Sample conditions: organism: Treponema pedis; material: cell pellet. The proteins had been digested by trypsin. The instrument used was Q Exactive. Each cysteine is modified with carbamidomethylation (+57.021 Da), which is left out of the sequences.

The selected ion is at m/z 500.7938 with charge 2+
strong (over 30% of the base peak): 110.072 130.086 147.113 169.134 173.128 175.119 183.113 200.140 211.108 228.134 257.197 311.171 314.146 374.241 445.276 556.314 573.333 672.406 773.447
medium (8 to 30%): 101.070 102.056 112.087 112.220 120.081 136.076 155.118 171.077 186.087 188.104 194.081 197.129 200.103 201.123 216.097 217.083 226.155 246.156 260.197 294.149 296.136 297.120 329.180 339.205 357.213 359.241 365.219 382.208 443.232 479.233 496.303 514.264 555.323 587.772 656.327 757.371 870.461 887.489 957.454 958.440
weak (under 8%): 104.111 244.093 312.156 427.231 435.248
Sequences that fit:
- LNTVQANIK: firm
PTMs: none
Theoretical neutral mass: 999.5713 Da
Precursor mass error: +1.8 ppm
Bond coverage: 8 of 8
From protein: Outer membrane efflux protein (TPE_0412, S5ZY33)
Location: 187-195
Residues whose order the peaks leave open: none
Fragment annotation:
m/z 101.070: immonium Q
m/z 130.086: y1-NH3
m/z 147.113: y1
m/z 173.128: internal TV-CO
m/z 183.113: internal TV-H2O
m/z 186.087: internal AN
m/z 188.104: internal NT-CO
m/z 200.103: internal QA
m/z 200.140: a2
m/z 201.123: internal TV
m/z 211.108: b2-NH3
m/z 216.097: internal NT
m/z 228.134: b2
m/z 260.197: y2
m/z 311.171: b3-H2O
m/z 312.156: b3-NH3
m/z 314.146: internal QAN
m/z 329.180: b3
m/z 357.213: y3-NH3
m/z 374.241: y3
m/z 427.231: internal QANI
m/z 435.248: y8-H2O^2
m/z 445.276: y4
m/z 556.314: b5
m/z 573.333: y5
m/z 672.406: y6
m/z 773.447: y7
m/z 870.461: y8-NH3
m/z 887.489: y8